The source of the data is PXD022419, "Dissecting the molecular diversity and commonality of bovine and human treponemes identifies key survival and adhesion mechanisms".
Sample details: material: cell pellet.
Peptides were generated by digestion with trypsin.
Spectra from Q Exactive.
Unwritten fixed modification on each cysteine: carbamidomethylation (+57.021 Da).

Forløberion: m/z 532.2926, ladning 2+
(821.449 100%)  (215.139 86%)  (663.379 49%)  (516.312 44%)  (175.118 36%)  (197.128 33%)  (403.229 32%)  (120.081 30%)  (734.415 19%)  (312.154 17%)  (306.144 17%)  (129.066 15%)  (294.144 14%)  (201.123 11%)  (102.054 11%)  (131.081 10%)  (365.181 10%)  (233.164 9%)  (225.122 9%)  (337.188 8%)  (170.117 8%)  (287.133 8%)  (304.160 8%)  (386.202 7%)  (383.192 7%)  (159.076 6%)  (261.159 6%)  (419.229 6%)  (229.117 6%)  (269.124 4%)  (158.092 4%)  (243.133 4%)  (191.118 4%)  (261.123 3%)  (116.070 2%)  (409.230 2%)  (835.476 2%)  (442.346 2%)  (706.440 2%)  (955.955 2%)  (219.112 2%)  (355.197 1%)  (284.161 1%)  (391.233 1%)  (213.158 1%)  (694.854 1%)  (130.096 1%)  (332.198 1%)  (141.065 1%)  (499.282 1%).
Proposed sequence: EISAFIVER
Probability: 99%
Monoisotopic mass: 1062.5710 Da
Mass error: -0.3 ppm
Share of listed intensity explained: 83%
Bonds covered: 7 of 8
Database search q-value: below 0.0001
Measured neutral mass: 1062.571 Da
Marked peaks: 102.054 [a1] | 120.081 [Imm-F] | 131.081 [int SA-CO] | 141.065 [int SA-H2O] | 158.092 [y1-NH3] | 159.076 [int SA] | 175.118 [y1] | 191.118 [int AF-CO] | 201.123 [int IS] | 213.158 [int IV] | 215.139 [a2] | 219.112 [int AF] | 225.122 [b2-H2O] | 229.117 [int VE] | 233.164 [int FI-CO] | 243.133 [b2] | 261.159 [int FI] | 287.133 [y2-NH3] | 304.160 [y2] | 306.144 [int SAF] | 312.154 [b3-H2O] | 332.198 [int AFI] | 383.192 [b4-H2O] | 386.202 [y3-NH3] | 403.229 [y3] | 419.229 [int ISAF] | 499.282 [y4-NH3] | 516.312 [y4] | 663.379 [y5] | 734.415 [y6] | 821.449 [y7]